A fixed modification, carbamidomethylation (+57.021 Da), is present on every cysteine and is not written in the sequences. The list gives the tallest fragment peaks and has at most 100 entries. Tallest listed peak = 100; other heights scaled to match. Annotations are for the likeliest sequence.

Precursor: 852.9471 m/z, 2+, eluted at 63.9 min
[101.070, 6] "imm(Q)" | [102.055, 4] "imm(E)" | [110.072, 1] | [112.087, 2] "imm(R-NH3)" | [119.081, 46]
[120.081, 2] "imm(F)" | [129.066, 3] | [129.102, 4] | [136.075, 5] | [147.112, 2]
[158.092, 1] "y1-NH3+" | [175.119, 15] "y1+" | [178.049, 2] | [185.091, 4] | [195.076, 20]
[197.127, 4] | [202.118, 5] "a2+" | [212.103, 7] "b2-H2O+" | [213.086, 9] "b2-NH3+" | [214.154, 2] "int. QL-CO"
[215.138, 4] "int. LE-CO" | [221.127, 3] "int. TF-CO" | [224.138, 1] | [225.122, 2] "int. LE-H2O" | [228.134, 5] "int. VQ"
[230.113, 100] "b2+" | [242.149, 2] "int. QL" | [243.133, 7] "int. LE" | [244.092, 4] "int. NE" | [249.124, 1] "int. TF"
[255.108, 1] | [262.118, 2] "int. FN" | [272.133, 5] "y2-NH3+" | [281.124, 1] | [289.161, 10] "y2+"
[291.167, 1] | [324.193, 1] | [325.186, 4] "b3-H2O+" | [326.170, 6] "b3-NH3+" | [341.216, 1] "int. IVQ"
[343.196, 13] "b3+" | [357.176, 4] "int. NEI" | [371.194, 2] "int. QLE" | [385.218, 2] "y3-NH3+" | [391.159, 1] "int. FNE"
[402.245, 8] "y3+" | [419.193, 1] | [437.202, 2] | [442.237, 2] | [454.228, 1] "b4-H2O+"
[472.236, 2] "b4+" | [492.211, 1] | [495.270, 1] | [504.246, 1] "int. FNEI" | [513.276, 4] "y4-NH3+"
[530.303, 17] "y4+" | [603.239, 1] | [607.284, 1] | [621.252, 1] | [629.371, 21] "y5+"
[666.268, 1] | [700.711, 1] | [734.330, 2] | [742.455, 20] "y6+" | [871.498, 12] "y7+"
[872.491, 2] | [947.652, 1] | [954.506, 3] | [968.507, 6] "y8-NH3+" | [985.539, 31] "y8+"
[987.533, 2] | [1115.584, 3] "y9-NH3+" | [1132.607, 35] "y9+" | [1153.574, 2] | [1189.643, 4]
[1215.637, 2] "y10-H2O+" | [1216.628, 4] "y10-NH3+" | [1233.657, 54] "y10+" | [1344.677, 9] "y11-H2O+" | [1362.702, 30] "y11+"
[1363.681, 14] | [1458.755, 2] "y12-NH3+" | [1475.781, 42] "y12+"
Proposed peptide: TQLETFNEIVQLNR, 99%
Modifications: none; Chemical formula: C74H121N21O25; Calculated mass: 1703.8842 Da; Error: -2.7 ppm; Bond coverage: 12 of 13; Observed mass: 1703.880 Da; Residues whose order the peaks leave open: T1-Q2

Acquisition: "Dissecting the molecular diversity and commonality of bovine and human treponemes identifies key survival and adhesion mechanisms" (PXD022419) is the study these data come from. The sample: material: cell pellet. For digestion, trypsin was used. Mass spectrometer: Q Exactive.